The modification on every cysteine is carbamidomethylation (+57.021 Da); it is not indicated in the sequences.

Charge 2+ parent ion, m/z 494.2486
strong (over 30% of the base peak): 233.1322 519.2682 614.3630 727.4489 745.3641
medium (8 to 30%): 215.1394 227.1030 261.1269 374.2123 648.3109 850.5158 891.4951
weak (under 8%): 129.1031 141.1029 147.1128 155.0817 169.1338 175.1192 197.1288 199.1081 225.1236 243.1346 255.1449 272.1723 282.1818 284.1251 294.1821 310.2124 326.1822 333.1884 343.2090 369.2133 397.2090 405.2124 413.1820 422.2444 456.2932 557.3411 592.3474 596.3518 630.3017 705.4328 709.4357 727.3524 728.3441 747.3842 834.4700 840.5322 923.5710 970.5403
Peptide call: ELPEWASR
Match confidence: near certain
PTMs: none; Molecular formula: C44H66N12O14; Theoretical neutral mass: 986.4821 Da; Precursor error: +0.5 ppm; Explained intensity: 47%; Backbone bonds with an ion: 5 of 7; Protein: ATP-citrate synthase (LOC113505697, A0A7E5WTZ2); Stretches of unproven order: E1-L2, A6-S7
Identified fragments:
175.12 y1
333.19 y3
519.27 y4
648.31 y5
745.36 y6
243.13 b2
630.30 y5-H2O
727.35 y6-H2O
728.34 y6-NH3
225.12 b2-H2O
215.14 a2
199.11 int PE-CO
227.10 int PE
413.18 int PEW

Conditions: Species in the dataset: Spodoptera frugiperda and Trichoplusia ni. Sample conditions: strain: High Five; material: cells; extract: tryptic peptides, high pH reversed-phase prefractionated; method: MaxQuant Andromeda peak list, HCD FTMS. The sample was digested using trypsin. Where isotope peaks gave a fragment's charge, it was converted to its singly charged m/z.